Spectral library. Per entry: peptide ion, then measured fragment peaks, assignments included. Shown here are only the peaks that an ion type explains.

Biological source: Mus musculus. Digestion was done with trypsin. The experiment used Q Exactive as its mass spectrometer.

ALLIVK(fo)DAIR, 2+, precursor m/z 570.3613
157.134/32% "a2";158.093/2% "y1-17";
175.119/5% "y1";185.128/36% "b2";
185.165/3% "IV-28 internal";199.180/15% "LL-28 internal";
213.160/2% "IV internal";227.176/9% "LL internal";
298.212/23% "b3";359.240/18% "y3";
371.192/4% "VK(fo)D internal";442.229/3% "VK(fo)DA internal";
474.265/10% "y4";630.357/37% "y5";
729.425/100% "y6";842.509/71% "y7";
955.591/40% "y8"
Est. probability: 90%

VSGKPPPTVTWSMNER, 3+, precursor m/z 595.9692
159.091/27% "Imm-W";175.119/44% "y1";
187.108/18% "b2";287.134/5% "y2-17";
304.161/5% "y2";373.713/5% "b8-18^2";
393.213/11% "PPPT internal";418.205/11% "y3";
549.246/24% "y4";636.276/100% "y5";
650.309/8% "y11-18^2";659.315/13% "y11^2";
698.834/5% "y12-18^2";699.341/8% "y12-18^2+i";
707.842/13% "y12^2";746.418/12% "b8-18";
764.432/24% "b8";822.355/69% "y6";
863.497/14% "b9";923.401/56% "y7";
964.538/6% "b10";1022.469/12% "y8"
Est. probability: 99%

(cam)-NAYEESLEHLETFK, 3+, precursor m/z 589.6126
130.086/26% "y1-17";136.076/100% "Imm-Y";
144.077/35% "a1";147.113/22% "y1";
172.072/54% "b1";173.128/16% "SL-28 internal";
201.123/7% "SL internal";215.114/77% "a2";
226.082/7% "b2-17";231.097/16% "ET internal";
243.108/49% "b2";243.134/7% "LE internal";
251.150/14% "HL internal";265.118/60% "YE-28 internal";
267.108/15% "EH internal";293.113/56% "YE internal";
294.181/26% "y2";362.181/15% "LEH-18 internal";
380.192/24% "LEH internal";387.710/20% "y6^2";
395.228/30% "y3";506.260/8% "y4-18";
508.774/8% "y8^2";524.271/37% "y4";
552.288/38% "y9^2";607.804/34% "y10-18^2";
616.810/17% "y10^2";617.312/19% "y10^2+i";
637.355/49% "y5";672.328/47% "y11-18^2";
681.332/21% "y11^2";681.836/26% "y11^2+i";
762.864/16% "y12^2";763.368/16% "y12^2+i";
774.414/67% "y6";885.448/12% "y7-18";
903.457/49% "y7";1016.543/17% "y8";
1103.576/48% "y9";1232.619/38% "y10"
Est. probability: 85%